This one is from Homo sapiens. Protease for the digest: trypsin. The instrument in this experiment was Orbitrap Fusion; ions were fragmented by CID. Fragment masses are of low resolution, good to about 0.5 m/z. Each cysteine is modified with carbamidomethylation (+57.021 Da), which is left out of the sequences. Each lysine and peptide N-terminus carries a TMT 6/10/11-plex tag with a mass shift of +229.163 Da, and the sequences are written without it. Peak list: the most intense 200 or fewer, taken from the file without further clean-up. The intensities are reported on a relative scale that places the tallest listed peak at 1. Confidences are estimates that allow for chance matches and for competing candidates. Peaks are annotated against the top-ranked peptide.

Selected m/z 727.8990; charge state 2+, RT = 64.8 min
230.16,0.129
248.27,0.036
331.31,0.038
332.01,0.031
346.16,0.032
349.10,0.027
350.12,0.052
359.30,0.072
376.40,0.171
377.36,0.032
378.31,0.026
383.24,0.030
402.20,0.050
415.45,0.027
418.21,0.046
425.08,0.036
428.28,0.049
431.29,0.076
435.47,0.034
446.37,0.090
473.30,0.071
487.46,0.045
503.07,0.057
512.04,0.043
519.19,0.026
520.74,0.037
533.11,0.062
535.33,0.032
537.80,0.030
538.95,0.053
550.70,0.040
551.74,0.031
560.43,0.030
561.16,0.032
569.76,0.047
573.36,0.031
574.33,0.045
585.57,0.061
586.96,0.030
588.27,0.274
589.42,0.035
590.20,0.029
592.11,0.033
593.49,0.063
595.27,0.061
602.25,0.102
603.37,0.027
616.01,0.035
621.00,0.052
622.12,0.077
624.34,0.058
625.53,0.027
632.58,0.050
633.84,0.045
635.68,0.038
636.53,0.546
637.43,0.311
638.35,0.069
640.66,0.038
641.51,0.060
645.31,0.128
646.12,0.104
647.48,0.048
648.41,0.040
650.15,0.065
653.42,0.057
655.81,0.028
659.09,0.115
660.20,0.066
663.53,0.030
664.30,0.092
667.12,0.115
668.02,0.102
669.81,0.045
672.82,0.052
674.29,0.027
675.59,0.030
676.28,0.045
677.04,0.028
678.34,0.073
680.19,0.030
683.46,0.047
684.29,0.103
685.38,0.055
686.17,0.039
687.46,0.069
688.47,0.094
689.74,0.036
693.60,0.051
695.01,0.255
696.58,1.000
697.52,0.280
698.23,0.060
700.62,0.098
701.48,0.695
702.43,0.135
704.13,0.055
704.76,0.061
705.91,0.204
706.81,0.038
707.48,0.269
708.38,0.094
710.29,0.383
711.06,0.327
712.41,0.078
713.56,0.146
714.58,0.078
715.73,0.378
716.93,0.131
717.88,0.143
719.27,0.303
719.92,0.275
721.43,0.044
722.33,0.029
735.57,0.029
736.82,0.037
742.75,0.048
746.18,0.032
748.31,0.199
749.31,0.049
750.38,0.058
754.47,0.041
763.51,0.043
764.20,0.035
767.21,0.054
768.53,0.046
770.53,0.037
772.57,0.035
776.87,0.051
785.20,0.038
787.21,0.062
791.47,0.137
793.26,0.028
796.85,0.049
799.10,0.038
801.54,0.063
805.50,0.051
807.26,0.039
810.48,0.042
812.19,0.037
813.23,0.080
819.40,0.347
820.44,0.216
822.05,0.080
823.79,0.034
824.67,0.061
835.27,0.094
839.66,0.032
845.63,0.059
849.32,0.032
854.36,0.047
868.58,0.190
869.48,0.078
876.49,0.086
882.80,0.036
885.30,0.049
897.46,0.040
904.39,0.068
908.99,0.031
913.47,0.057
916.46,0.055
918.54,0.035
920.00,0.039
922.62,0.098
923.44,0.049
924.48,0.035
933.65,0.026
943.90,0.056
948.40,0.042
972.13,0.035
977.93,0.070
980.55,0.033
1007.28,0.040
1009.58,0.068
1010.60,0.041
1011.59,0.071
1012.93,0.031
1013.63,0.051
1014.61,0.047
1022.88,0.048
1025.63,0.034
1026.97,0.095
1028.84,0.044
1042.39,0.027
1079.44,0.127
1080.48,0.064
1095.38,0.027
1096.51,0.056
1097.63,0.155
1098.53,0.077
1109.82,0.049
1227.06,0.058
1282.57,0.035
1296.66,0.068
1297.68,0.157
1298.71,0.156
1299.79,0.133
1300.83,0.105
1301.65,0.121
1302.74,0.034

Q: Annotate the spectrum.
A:
376.40: y1
636.53: y3
707.48: y4
922.62: y6
1009.58: y7
446.37: b2
748.31: b5
819.40: b6
916.46: b7
1079.44: b8
428.28: b2-H2O
602.25: b4-H2O
791.47: a6
719.27: prec-H2O^2+
377.36: y1 isotope
603.37: b4-H2O isotope
708.38: y4 isotope
749.31: b5 isotope
820.44: b6 isotope
923.44: y6 isotope
1010.60: y7 isotope
1080.48: b8 isotope

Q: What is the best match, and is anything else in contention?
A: ESSSQAPYK
Match confidence: very strong, 99%

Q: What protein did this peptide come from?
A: FYVE, RhoGEF and PH domain-containing protein 6 (FGD6, Q6ZV73), residues 730 to 738.

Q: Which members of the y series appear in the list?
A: y1, y3, y4, y6 and y7.